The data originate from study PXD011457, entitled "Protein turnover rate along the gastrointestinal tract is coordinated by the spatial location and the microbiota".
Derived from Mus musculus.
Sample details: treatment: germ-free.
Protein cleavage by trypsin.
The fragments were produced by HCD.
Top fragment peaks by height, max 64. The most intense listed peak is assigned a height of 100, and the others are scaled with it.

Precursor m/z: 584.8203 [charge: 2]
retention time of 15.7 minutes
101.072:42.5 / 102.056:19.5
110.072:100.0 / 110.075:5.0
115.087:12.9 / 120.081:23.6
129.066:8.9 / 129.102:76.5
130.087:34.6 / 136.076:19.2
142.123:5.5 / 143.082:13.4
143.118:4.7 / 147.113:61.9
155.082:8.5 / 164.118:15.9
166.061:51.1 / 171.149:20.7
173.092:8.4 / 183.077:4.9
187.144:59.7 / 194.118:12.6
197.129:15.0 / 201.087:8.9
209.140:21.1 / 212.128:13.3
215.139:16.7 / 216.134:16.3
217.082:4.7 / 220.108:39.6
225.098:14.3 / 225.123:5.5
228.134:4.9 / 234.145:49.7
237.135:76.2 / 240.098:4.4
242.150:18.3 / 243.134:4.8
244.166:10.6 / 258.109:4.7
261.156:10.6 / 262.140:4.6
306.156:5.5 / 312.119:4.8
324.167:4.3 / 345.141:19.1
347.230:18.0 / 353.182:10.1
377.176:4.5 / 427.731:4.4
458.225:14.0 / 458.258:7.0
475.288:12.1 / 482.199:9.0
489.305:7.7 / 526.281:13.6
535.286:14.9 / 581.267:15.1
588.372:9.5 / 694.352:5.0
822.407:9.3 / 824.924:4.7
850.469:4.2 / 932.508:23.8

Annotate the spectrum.
101.072 [imm Q], 102.056 [imm E], 110.072 [imm H], 129.102 [y1-H2O], 130.087 [y1-NH3], 147.113 [y1], 209.140 [a2], 216.134 [y2-H2O], 217.082 [internal-SE], 225.098 [internal-HS], 234.145 [y2], 237.135 [b2], 240.098 [internal-EQ-H2O], 242.150 [internal-QI], 258.109 [internal-EQ], 306.156 [b3-H2O], 324.167 [b3], 345.141 [internal-SEQ], 347.230 [y3], 458.225 [internal-SEQI], 458.258 [y4-NH3], 475.288 [y4], 482.199 [internal-HSEQ], 526.281 [y9-H2O²⁺], 535.286 [y9²⁺], 581.267 [b5], 588.372 [y5], 694.352 [b6], 822.407 [b7], 932.508 [y8]

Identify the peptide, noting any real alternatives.
VHSEQIQISK - 99%

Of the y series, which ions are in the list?
y1, y2, y3, y4, y5, y8 and y9.

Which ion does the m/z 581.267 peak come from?
Peak m/z 581.267 -> b5: the first 5 residues (VHSEQ), charge 1+.

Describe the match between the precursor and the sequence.
Error +1.1 ppm vs. calculated m/z 584.8197.

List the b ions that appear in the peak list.
b2, b3, b5, b6 and b7.